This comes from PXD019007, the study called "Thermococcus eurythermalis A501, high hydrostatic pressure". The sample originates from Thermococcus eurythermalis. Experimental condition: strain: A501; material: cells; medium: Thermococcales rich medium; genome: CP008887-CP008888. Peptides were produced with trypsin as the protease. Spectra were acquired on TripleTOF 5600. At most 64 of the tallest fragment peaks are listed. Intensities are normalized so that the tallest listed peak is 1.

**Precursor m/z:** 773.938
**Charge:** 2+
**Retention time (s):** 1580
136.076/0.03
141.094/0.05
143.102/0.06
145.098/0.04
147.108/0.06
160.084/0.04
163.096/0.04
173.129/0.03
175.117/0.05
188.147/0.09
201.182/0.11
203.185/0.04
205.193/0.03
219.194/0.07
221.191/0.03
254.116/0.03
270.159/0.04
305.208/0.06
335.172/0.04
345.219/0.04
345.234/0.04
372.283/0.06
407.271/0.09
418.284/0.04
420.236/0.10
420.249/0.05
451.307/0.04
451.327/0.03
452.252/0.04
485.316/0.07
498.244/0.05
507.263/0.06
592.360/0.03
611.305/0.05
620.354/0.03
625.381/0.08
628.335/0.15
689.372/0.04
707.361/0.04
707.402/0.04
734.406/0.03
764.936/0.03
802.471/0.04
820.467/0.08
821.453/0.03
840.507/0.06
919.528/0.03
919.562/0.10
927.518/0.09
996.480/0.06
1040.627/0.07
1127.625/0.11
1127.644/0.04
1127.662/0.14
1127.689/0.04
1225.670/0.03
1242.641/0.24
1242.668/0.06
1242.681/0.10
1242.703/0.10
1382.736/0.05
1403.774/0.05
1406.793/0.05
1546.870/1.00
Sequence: (itraq8)-DSISLVPGEGLR, 99%
Chemical formula: C60[13C]7H115N18[15N]O22
Share of listed intensity explained: 43%
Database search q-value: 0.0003
Taxon: Thermococcus eurythermalis
Neutral mass: 1545.861 Da
Matched peaks:
175.117,y1
305.208,tag ion
345.219,y3
420.236,b1
507.263,b2
592.360,a3
611.305,y6-NH3
620.354,b3
628.335,y6
689.372,b4-H2O
764.936,p-H2O++
802.471,b5-H2O
820.467,b5
840.507,y8
919.528,b6
927.518,y9
1040.627,y10
1127.644,y11
1546.870,p